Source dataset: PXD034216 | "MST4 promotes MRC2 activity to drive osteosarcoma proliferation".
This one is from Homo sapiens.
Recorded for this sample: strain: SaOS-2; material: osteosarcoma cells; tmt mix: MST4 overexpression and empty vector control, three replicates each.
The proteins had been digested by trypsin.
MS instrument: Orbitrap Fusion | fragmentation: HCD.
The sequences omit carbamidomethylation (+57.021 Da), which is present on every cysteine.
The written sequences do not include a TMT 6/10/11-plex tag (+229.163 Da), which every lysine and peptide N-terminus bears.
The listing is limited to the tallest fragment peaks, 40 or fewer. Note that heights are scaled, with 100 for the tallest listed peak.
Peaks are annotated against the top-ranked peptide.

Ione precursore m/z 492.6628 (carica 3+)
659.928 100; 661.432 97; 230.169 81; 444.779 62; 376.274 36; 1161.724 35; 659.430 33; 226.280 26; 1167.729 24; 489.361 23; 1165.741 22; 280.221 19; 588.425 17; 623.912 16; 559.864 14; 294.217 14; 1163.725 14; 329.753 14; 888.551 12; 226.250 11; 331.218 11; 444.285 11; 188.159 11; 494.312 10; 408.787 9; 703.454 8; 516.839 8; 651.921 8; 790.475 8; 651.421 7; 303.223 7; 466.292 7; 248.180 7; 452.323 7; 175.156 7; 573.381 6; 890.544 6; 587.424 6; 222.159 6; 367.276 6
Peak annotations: 376.274 y1, 489.361 y2, 588.425 y3, 703.454 y4, 587.424 b1, 294.217 b1++, 888.551 b4, 444.779 b4++, 494.312 b5++, 230.169 tag ion
Top hit: KVSDVLK
Match probability: 99%
Mods: only the fixed ones
Chemical formula: C59[13C]12H125N12[15N]3O17
Theoretical neutral mass: 1474.9691 Da
Bonds covered: 5 of 6
Species: Homo sapiens
Residues whose order the peaks leave open: V2-S3